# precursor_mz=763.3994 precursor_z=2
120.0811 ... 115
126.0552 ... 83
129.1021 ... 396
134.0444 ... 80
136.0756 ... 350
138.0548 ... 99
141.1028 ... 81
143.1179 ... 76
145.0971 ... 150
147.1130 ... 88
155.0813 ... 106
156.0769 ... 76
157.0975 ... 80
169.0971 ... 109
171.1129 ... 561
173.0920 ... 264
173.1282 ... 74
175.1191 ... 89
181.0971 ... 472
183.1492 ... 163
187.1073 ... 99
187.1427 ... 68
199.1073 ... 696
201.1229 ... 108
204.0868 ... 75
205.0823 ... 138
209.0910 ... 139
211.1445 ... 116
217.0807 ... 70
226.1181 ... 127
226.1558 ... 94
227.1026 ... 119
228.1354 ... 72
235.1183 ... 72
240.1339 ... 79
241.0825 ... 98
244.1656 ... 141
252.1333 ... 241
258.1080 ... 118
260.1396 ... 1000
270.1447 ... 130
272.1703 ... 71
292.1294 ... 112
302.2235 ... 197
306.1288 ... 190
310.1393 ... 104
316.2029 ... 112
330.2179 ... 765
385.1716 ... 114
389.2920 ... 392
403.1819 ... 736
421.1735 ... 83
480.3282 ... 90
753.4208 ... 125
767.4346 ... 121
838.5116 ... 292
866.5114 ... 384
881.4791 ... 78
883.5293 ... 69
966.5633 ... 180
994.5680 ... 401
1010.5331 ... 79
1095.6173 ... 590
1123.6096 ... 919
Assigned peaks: y1 +D (134.0444), y2 +A (205.0823), y3 +T (306.1288), y4 +P (403.1819), b2 +LP (211.1445), b4 +LR (480.3282), b7 +ETG (767.4346), b8 +V (866.5114), b9 +Q (994.5680), b10 +E (1123.6096), y4-18 (385.1716), a2 (183.1492), a8 (838.5116), a10 (1095.6173), internal PTA-18 (252.1333), internal PTA (270.1447)
Sequence: LPLRETGVQEPTAD
Probability: 99%
Chemical formula: C65H108N18O24
Calculated monoisotopic mass: 1524.7784 Da
Error: +3.8 ppm
Share of listed intensity explained: 35%
Protein match: Tyrosine--tRNA ligase (NFIA_076570, A1DEC0)
Observed mass: 1524.784 Da

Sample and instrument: Trypsin shaving of 1e9 conidia for 5 min at 37 C, filtered, acidified, dried; nanoLC (C18, 90 min gradient) on Q Exactive HF, Top15 DDA, positive mode. The sample: material: conidial surface peptides (trypsin shaving); medium: potato dextrose agar. Proteins were cut into peptides with trypsin. MS/MS acquired on Q Exactive HF.